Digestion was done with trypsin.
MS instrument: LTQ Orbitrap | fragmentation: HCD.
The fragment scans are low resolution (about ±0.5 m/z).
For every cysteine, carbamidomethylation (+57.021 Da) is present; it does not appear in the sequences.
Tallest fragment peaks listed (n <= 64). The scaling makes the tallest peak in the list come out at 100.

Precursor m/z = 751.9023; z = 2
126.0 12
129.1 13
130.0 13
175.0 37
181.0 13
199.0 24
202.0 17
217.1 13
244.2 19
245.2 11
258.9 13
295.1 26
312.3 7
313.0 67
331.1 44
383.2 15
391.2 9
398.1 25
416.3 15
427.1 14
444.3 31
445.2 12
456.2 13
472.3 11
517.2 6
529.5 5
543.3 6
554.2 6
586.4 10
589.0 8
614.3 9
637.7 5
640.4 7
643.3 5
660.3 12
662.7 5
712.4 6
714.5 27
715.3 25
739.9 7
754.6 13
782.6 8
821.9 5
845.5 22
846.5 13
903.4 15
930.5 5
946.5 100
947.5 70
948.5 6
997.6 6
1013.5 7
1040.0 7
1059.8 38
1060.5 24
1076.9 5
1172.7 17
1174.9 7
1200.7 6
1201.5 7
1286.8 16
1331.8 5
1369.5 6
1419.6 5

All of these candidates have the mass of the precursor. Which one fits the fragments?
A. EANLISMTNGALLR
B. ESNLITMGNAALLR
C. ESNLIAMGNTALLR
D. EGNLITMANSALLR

B
Matched ions (b and y): 4 for A, 13 for B, 11 for C and 2 for D.

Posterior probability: 0.99
Annotation: 946.5 [y9], 947.5 [y9 M+1], 313.0 [b3-18], 331.1 [b3], 1059.8 [y10], 175.0 [y1], 444.3 [b4], 714.5 [y7], 199.0 [b2-18], 845.5 [y8], 1172.7 [y11], 1286.8 [y12], 416.3 [a4], 383.2 [y3-18], 427.1 [b4-17], 217.1 [b2], 445.2 [b4 M+1], 472.3 [y4], 1013.5 [b10-18], 543.3 [y5], 529.5 [a5]